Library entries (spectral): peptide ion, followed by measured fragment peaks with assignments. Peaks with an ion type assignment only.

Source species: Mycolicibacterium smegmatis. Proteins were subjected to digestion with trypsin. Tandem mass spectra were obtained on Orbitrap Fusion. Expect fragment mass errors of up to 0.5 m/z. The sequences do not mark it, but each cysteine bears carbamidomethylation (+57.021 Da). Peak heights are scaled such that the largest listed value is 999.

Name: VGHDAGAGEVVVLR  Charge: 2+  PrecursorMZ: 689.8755
(1085.66, 999) [y11]
(970.69, 770) [y10]
(899.61, 760) [y9]
(612.00, 624) [y12²⁺]
(294.20, 455) [b3]
(409.29, 374) [b4]
(129.12, 353) [a2]
(640.45, 334) [y13²⁺]
(771.53, 277) [y7]
(1086.58, 274) [y11 iso1]
(971.66, 261) [y10 iso1]
(537.29, 245) [b6]
(480.27, 238) [b5]
(681.06, 215) [p-H2O²⁺]
(900.56, 210) [y9 iso1]
(585.41, 205) [y5]
(842.57, 201) [y8]
(175.21, 193) [y1]
(952.57, 162) [y10-H2O]
Confidence: 99%

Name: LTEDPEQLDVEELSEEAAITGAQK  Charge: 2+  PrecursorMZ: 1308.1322
(504.29, 999) [y5]
(688.41, 460) [y7]
(617.39, 434) [y6]
(888.52, 429) [y9]
(346.16, 418) [y3]
(759.41, 392) [y8]
(1104.62, 389) [y11]
(403.25, 328) [y4]
(459.18, 312) [b4]
(926.50, 308) [b8]
(187.16, 291) [a2]
(129.10, 283) [y1-H2O]
(441.27, 262) [b4-H2O]
(1017.58, 254) [y10]
(258.11, 253) [y2-NH3]
(813.41, 219) [b7]
(1217.61, 203) [y12]
Confidence: 99%

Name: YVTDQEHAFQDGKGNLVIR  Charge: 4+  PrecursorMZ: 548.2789
(136.11, 999) [immonium Y]
(235.16, 666) [a2]
(671.47, 407) [y6]
(643.74, 376) [y17³⁺]
(428.96, 231) [y8²⁺]
(175.09, 196) [y1]
(659.53, 174) [y12²⁺]
(672.43, 155) [y6 iso1]
(728.06, 155) [y13²⁺]
(400.24, 144) [y7²⁺]
(856.51, 128) [y8 or y15²⁺]
(792.54, 127) [y14²⁺]
(799.44, 115) [y7]
(288.25, 100) [y2]
(500.37, 97) [y4]
(263.11, 89) [b2]
Confidence: 99%

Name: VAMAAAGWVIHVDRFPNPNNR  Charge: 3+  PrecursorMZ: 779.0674
(911.28, 999) [y15²⁺]
(1017.87, 901) [y18²⁺]
(982.32, 896) [y17²⁺]
(946.76, 809) [y16²⁺]
(683.62, 642) [y11²⁺]
(1083.34, 513) [y19²⁺]
(171.11, 426) [b2]
(143.09, 364) [a2]
(274.11, 363) [a3]
(175.14, 319) [y1]
(882.71, 303) [y14²⁺]
(1119.00, 261) [y20²⁺]
(302.14, 220) [b3]
(345.18, 179) [a4]
(159.09, 149) [immonium W]
(373.22, 127) [b4]
Confidence: 99%